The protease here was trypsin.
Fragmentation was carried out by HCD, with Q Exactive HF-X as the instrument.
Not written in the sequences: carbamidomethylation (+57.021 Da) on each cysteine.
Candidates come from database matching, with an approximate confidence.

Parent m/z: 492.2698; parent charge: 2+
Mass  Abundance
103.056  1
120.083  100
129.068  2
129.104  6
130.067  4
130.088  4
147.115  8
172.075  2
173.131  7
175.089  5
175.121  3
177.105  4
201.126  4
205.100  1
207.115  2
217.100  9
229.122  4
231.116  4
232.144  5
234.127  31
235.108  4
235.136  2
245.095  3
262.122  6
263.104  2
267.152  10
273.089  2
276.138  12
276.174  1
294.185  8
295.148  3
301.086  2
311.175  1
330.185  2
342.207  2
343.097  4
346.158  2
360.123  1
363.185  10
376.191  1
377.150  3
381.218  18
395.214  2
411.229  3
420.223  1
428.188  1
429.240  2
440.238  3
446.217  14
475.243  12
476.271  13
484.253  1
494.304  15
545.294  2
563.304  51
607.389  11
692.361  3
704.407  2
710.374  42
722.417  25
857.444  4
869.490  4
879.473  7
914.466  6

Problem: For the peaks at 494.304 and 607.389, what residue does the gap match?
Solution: The observed gap, 113.085, agrees with the residue mass of leucine or isoleucine (L/I), 113.084.

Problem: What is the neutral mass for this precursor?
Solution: It comes to 982.525 Da, via (m/z − 1.00728) × 2.

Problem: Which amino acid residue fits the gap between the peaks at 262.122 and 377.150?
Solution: The residue matching the gap of 115.028 is aspartate (D), residue mass 115.027.

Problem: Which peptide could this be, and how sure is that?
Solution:
- NFDILSFK | 99%

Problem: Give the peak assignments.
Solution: 147.115 = y1+; 294.185 = y2+; 381.218 = y3+; 494.304 = y4+; 607.389 = y5+; 722.417 = y6+; 869.490 = y7+; 262.122 = b2+; 377.150 = b3+; 129.104 = y1-H2O+; 130.088 = y1-NH3+; 276.174 = y2-H2O+; 704.407 = y6-H2O+; 245.095 = b2-NH3+; 360.123 = b3-NH3+; 234.127 = a2+; 173.131 = int LS-CO; 201.126 = int LS; 229.122 = int DI; 263.104 = int FD; 342.207 = int DIL; 376.191 = int FDI; 429.240 = int DILS; 120.083 = F immonium
Another precursor seems to contribute: AGFFSLMGR [z=2] - 129.068 = b2+; 175.121 = y1+; 232.144 = y2+; 276.138 = b3+; 363.185 = y3+; 476.271 = y4+; 563.304 = y5+; 710.374 = y6+; 857.444 = y7+; 914.466 = y8+